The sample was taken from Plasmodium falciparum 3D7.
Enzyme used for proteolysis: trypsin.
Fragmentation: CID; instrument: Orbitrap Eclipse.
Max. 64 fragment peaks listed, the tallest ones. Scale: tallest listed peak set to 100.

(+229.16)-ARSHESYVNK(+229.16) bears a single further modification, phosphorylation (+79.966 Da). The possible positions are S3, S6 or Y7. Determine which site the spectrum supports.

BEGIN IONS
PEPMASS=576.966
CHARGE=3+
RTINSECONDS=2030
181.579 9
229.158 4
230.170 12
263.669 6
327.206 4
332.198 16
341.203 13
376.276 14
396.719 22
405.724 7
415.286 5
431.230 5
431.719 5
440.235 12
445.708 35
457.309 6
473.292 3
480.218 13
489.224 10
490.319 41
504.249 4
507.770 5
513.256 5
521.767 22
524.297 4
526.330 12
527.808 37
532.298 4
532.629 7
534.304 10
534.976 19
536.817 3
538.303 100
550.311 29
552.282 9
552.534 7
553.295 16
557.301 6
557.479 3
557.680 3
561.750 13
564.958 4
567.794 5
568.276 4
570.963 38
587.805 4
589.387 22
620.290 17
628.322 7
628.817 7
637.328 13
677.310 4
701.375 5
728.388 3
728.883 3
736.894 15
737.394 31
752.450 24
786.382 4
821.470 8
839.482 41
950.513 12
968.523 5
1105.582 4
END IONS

Ion(s) b5^2 at 445.708, y7^2 at 553.295 and y5 at 839.482: match for S3, no match for S6. It is S3, and not Y7, that fits b5^2 at 445.708, y4 at 752.450 and y5 at 839.482. The answer is S3, corresponding to (+229.16)-ARS(+79.97)HESYVNK(+229.16).

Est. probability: 99%
Matched peaks:
y1 +K(+229.16): 376.276
y2 +N: 490.319
y3 +V: 589.387
y4 +Y: 752.450
y5 +S: 839.482
y6 +E: 968.523
y7 +H: 1105.582
y7^2: 553.295
b2 +(+229.16)-AR: 457.309
b2^2: 229.158
b5^2 +S(+79.97)HE: 445.708
b6^2 +S: 489.224
b8^2 +YV: 620.290
b9^2 +N: 677.310
y2-17: 473.292
y5-18: 821.470
y6-18: 950.513
y8-98^2: 587.805
b3-98: 526.330
b3-98^2: 263.669
b4-98^2: 332.198
b5-98^2: 396.719
b6-98^2: 440.235
b6-18^2: 480.218
b7-98^2: 521.767
b7-18^2: 561.750
b9-98^2: 628.322
precursor-18^3: 570.963
tag ion: 230.170